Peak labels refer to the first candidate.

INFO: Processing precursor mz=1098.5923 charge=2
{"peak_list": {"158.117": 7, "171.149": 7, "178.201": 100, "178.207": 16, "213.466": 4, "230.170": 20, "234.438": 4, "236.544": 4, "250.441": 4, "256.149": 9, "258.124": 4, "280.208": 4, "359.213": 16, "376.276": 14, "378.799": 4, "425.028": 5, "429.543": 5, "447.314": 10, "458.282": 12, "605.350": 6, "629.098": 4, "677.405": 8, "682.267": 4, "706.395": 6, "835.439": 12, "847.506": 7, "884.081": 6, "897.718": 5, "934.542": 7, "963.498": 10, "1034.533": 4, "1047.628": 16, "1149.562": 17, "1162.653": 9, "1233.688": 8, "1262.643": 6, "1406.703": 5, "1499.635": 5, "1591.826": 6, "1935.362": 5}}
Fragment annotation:
- cleaved tag, 230.170
- b8, 1149.562
- y8, 1047.628
- b1, 359.213
- y1, 376.276
- b5, 835.439
- b2, 458.282
- y2, 447.314
- b6, 963.498
- y9, 1162.653
- y4, 677.405
- y10, 1233.688
- y6, 847.506
- y7, 934.542
- b4, 706.395
- y13, 1591.826
- b3, 605.350
- b9, 1262.643
- b11, 1406.703
- b7, 1034.533
Peptide: (tmt)-EVFTEQADLSGITEAK(tmt) (confidence 0.99)
PTMs: a TMT 6/10/11-plex tag on the N-terminus and a TMT 6/10/11-plex tag on K16 | Formula: C91[13C]8H160N20[15N]2O33 | Monoisotopic mass: 2195.1727 Da | Share of listed intensity explained: 49% | Bonds covered: 14 of 15 | Precursor neutral mass: 2195.170 Da | Order taken from the database: T13-E14

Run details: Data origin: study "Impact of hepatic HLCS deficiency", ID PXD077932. The biological material was derived from Mus musculus. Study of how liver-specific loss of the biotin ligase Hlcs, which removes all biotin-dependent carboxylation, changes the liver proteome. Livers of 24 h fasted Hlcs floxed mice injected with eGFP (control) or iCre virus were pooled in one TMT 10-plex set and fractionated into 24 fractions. Cleavage enzyme: trypsin. The mass spectrometer used was Orbitrap Fusion Lumos, with HCD as the fragmentation method.